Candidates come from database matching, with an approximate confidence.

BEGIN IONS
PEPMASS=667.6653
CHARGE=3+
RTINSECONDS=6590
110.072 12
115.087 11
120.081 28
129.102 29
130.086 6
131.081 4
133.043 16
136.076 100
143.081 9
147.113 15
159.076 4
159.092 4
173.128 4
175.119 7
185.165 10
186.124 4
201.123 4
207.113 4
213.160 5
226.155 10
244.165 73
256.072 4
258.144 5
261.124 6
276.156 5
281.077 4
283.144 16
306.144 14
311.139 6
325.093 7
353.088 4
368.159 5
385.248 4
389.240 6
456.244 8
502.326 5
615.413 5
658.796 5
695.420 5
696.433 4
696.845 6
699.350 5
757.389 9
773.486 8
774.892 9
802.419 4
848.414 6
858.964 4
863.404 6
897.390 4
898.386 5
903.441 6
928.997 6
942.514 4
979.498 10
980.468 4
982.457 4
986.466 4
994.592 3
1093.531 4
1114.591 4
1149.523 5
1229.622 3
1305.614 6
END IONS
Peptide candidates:
* AAYFGVYDTAK[Carbamidomethyl]GMLPDPK: moderate
Peaks accounted for: 115.09: a2, 120.08: Imm-F, 129.10: y1-H2O, 130.09: y1-NH3, 136.08: Imm-Y, 143.08: b2, 147.11: y1, 226.16: y2-H2O, 244.17: y2, 283.14: YF-CO internal, 306.14: b3, 311.14: YF internal, 368.16: YFG internal, 456.24: y4, 696.85: y12++, 757.39: y7, 774.89: y14++, 848.41: y15++, 942.51: y8, 1114.59: y10, 1229.62: y11

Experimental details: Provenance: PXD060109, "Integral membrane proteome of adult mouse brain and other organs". Organism(s): Mus musculus. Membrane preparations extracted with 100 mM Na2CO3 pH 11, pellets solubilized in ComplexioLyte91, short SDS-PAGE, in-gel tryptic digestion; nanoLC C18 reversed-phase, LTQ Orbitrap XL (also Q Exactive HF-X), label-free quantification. Conditions of this sample: genotype: wild type; material: heart; extract: integral membrane fraction (carbonate-extracted); time: adult. The digesting enzyme was trypsin.